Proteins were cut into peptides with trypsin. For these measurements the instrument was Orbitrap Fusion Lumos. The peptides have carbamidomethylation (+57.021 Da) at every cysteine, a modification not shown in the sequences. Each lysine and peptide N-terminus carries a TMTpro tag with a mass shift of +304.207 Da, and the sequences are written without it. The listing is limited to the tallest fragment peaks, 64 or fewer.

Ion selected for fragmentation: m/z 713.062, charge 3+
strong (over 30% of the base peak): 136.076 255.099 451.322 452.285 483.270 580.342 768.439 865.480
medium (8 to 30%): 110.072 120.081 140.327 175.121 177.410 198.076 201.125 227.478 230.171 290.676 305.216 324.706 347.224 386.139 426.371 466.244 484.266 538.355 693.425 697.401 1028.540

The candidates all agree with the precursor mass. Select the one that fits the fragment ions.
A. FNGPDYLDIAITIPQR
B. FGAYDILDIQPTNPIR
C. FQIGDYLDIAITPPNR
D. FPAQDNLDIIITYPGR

C, FQIGDYLDIAITPPNR.

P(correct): 99%
Ion assignments:
m/z 175.12: y1
m/z 483.27: y4
m/z 697.40: y6
m/z 768.44: y7
m/z 452.29: b1
m/z 580.34: b2
m/z 693.43: b3
m/z 865.48: b5
m/z 1028.54: b6
m/z 466.24: y4-NH3
m/z 120.08: imm(F)
m/z 136.08: imm(Y)
m/z 305.22: cleaved tag